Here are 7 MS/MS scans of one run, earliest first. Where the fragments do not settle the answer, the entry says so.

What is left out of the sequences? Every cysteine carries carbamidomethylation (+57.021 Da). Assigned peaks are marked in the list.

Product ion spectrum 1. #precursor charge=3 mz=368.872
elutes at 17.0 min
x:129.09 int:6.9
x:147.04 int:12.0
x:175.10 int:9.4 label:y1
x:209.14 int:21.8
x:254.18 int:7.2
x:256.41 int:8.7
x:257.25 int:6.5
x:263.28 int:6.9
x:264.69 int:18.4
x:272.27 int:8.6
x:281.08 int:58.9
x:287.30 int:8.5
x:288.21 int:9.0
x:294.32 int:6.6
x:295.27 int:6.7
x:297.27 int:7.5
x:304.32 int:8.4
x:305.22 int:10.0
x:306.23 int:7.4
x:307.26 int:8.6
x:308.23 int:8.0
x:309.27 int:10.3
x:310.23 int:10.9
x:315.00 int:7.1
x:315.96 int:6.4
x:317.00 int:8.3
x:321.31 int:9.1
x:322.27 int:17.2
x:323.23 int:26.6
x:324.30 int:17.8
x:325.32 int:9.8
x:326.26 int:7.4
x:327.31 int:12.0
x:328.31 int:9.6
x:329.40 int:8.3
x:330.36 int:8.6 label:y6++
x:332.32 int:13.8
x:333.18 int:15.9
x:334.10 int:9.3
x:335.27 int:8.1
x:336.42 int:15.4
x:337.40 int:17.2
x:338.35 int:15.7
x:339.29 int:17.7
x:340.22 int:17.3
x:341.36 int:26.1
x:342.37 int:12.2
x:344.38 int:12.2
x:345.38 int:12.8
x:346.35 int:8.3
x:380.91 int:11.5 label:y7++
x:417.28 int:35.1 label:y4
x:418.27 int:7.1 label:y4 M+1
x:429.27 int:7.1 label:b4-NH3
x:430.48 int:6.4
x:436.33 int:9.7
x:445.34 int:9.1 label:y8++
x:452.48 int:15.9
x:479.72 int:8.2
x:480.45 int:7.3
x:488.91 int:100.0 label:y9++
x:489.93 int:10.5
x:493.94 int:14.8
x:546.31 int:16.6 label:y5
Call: KSETLEGGKR
How sure: 0.95

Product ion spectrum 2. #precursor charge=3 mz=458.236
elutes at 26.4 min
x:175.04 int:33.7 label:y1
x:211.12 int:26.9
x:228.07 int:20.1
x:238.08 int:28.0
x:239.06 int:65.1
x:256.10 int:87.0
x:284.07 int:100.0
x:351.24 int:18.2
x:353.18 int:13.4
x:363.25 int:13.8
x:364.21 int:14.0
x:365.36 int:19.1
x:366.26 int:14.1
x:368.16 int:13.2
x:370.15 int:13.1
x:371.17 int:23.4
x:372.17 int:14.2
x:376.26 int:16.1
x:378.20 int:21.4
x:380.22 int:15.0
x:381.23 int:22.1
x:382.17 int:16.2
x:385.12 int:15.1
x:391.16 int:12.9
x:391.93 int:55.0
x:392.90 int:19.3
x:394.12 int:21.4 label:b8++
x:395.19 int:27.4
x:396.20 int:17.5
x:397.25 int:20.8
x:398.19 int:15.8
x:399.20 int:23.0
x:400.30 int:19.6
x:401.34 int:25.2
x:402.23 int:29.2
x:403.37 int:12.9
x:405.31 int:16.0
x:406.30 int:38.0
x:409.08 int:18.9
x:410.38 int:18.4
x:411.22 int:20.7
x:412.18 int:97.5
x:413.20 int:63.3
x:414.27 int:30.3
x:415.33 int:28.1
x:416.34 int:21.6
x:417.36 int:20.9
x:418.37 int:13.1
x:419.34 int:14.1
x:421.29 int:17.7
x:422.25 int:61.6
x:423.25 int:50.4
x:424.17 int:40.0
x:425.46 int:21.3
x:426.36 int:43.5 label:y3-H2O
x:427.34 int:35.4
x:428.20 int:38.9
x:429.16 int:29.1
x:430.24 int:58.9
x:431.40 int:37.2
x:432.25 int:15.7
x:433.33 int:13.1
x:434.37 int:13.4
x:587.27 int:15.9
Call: DDGVQQSGAARLR
How sure: 0.25

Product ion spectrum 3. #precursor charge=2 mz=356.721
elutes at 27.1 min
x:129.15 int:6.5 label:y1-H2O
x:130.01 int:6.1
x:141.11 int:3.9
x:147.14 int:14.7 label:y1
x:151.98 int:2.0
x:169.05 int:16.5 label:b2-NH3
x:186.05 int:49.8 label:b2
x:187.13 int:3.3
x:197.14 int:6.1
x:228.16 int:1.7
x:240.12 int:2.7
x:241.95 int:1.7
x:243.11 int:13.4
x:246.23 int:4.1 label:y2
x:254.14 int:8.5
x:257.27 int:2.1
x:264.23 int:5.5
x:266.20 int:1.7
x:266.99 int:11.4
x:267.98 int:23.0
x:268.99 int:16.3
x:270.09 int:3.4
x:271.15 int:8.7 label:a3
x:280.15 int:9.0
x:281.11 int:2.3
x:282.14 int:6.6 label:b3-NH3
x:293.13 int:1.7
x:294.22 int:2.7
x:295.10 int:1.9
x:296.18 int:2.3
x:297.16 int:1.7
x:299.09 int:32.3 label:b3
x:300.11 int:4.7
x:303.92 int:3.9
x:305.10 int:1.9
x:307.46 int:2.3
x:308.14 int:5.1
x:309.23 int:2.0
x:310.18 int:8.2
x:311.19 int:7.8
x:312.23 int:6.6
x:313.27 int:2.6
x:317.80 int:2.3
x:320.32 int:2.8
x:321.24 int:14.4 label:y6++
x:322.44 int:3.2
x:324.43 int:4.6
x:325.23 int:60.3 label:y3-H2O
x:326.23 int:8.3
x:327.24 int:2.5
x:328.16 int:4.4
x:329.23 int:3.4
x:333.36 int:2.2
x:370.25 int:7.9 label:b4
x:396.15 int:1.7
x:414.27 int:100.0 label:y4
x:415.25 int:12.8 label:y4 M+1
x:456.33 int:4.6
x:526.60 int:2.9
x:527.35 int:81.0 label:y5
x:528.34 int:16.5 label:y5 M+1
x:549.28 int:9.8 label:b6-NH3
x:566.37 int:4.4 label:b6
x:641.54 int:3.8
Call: ANIAPVK
How sure: 0.85

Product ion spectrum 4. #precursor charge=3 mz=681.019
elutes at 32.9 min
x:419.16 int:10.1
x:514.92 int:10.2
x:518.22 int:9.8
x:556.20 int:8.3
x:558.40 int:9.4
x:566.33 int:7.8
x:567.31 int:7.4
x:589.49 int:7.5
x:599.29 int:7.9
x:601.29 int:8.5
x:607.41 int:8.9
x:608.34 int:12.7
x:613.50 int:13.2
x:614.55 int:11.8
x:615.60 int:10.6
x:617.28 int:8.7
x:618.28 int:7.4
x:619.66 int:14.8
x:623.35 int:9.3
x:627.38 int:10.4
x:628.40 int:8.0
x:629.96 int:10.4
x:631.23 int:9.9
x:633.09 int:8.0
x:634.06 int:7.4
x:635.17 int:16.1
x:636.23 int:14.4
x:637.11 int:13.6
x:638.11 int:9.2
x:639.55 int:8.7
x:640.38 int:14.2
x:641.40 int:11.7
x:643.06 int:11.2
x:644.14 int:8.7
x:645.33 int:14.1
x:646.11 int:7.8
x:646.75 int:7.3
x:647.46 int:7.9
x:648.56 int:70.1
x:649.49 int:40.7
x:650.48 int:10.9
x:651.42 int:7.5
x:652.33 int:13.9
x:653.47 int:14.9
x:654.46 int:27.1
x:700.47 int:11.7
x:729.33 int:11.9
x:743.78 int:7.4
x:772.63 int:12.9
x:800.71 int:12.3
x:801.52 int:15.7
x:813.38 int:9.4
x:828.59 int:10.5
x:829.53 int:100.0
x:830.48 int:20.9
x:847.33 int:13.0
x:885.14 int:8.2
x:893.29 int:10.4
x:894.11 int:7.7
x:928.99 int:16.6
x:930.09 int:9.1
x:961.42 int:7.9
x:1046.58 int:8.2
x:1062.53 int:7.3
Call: no reliable match

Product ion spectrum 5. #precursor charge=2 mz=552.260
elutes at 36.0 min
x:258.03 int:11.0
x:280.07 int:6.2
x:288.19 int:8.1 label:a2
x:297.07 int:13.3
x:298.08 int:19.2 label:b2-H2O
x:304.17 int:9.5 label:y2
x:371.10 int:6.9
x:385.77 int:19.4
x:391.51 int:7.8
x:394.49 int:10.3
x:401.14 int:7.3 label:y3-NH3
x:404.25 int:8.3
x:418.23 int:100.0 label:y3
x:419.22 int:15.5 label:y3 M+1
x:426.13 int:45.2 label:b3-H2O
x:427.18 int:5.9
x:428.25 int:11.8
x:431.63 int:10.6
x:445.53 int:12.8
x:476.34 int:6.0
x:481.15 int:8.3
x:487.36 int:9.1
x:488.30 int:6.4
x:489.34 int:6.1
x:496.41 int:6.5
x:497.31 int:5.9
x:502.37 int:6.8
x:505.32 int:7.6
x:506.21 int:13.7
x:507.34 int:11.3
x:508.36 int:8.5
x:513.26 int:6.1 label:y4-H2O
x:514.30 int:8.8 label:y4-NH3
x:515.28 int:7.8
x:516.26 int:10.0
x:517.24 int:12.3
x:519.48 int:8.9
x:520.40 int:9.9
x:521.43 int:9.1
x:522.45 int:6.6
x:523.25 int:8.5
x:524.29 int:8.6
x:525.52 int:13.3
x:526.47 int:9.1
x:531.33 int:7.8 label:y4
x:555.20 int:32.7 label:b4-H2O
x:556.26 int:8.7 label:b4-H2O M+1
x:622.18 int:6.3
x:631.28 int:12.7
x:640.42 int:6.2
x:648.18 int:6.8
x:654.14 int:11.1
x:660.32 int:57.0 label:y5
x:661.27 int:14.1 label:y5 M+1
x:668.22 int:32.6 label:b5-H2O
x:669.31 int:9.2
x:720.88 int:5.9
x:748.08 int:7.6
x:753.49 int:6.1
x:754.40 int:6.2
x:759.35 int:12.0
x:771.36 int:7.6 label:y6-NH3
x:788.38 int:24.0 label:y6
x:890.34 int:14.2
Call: EWQEINER
How sure: 0.98

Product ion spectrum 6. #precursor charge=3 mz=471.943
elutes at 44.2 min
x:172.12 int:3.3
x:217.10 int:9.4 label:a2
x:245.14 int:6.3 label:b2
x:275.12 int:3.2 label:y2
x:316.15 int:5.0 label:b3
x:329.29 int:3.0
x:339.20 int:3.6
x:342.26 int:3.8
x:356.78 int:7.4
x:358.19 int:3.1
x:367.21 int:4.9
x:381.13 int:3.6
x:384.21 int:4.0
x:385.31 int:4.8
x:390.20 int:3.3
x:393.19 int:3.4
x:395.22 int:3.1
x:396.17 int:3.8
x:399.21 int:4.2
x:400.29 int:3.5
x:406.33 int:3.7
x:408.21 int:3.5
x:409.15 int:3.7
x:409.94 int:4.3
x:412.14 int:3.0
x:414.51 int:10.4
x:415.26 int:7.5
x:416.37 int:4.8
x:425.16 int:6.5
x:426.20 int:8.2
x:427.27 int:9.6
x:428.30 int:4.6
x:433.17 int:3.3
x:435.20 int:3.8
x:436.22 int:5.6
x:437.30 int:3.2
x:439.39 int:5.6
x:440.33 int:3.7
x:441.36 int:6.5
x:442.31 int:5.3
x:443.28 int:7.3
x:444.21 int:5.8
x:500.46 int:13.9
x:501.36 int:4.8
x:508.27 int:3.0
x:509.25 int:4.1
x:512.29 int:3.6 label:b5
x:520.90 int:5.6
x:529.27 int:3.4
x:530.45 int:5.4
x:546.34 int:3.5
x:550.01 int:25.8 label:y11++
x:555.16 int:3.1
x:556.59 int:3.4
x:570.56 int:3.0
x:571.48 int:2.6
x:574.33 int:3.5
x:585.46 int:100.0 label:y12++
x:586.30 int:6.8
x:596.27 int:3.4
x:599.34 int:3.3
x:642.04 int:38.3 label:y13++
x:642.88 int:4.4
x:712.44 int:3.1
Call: MLAPVAAAALTEKK
How sure: 0.95

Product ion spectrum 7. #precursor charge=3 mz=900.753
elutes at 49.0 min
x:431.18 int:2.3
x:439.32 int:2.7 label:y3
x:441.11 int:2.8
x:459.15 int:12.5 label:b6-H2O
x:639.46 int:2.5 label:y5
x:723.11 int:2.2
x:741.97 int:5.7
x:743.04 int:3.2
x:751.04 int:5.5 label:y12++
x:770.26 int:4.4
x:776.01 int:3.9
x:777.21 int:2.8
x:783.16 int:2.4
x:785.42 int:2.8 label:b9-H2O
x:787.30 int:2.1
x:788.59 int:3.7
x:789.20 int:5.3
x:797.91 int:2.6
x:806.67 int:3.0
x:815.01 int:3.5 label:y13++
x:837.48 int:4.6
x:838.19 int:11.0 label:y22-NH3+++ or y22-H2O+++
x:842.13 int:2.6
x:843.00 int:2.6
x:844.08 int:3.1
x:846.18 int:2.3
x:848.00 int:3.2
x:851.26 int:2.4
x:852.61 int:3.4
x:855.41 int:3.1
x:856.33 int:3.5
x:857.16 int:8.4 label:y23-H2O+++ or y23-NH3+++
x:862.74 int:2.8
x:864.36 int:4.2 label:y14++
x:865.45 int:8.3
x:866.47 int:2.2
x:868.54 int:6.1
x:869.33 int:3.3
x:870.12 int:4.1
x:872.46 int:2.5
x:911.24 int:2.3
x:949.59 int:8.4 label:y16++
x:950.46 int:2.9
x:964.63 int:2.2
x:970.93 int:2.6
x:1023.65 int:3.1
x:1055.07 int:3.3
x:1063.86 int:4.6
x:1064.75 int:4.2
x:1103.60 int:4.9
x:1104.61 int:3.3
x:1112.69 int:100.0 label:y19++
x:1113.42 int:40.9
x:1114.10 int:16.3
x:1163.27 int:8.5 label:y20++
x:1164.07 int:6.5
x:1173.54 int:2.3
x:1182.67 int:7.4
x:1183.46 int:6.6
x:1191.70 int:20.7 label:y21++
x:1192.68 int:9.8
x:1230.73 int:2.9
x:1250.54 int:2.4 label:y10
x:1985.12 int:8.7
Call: GGGFGTPTQLGVQYSSEEEHSIYEK
How sure: 0.98

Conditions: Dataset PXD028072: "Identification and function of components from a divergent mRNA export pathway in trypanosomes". Source organism: Trypanosoma cruzi Dm28c. Experimental condition: strain: Dm28c; treatment: pull-down bait TcSub2. The digestion used trypsin. Acquisition was done on LTQ Orbitrap XL ETD. Fragment masses are of low resolution, good to about 0.5 m/z.